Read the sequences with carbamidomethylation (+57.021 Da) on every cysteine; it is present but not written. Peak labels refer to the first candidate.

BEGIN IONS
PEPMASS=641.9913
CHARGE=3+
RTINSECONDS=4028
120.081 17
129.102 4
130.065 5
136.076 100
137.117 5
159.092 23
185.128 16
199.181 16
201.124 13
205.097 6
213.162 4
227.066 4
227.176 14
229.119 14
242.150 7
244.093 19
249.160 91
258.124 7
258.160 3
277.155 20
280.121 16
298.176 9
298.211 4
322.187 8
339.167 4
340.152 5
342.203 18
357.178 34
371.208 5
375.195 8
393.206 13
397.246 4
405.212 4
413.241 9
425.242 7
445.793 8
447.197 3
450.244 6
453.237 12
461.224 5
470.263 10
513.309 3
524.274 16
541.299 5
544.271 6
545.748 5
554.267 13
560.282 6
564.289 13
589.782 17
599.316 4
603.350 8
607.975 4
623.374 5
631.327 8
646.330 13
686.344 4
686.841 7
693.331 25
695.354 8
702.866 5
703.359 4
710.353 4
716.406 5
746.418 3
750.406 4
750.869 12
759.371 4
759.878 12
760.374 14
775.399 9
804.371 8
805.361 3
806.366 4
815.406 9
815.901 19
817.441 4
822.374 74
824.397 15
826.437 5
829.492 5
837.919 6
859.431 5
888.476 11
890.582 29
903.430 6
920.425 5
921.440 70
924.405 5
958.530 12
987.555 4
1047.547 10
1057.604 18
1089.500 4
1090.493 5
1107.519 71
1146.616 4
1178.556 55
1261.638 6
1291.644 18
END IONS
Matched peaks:
* 136.076 = Y immonium
* 159.092 = W immonium
* 185.128 = y1
* 199.181 = internal LL-CO
* 201.124 = internal DL-CO
* 227.176 = internal LL
* 229.119 = internal DL
* 242.150 = internal LQ
* 244.093 = internal QD
* 249.160 = a2
* 258.124 = internal AW
* 277.155 = b2
* 298.211 = internal LLA
* 322.187 = y2
* 342.203 = internal DLL
* 357.178 = internal LQD
* 371.208 = internal LAW
* 405.212 = b3
* 413.241 = internal DLLA
* 450.244 = y3
* 461.224 = y7 2+
* 470.263 = internal LQDL
* 545.748 = y8-NH3 2+
* 554.267 = y8 2+
* 564.289 = y4
* 589.782 = y9 2+
* 646.330 = y10 2+
* 693.331 = y5
* 702.866 = y11 2+
* 746.418 = b6
* 760.374 = y12 2+
* 804.371 = y6-H2O
* 815.406 = y13-H2O 2+
* 815.901 = y13-NH3 2+
* 817.441 = b7
* 822.374 = y6
* 824.397 = y13 2+
* 903.430 = y7-H2O
* 921.440 = y7
* 1089.500 = y8-H2O
* 1090.493 = y8-NH3
* 1107.519 = y8
* 1178.556 = y9
* 1291.644 = y10
Interpretation: YLQDLLAWVEENQHR(+10.01)
How sure: 0.99
Modifications: a heavy SILAC label on R15
Calculated monoisotopic mass: 1922.9514 Da
Error: +0.3 ppm
Cleavages seen: 13 of 14
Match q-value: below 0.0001
From protein: Plectin (PLEC, Q15149)
Position in protein: 661-675
Neutral mass: 1922.952 Da
Stretches of unproven order: Y1-L2

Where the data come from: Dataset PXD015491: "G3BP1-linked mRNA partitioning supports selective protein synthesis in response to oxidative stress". The sample originates from Homo sapiens. Conditions of this sample: strain: PC-3; material: cells; extract: streptavidin pull-down of APEX-biotinylated proteins; silac mix: light empty-vector APEX control and heavy APEX-G3BP1. The proteins underwent trypsin digestion. Acquisition details: instrument Orbitrap Fusion Lumos, fragmentation HCD.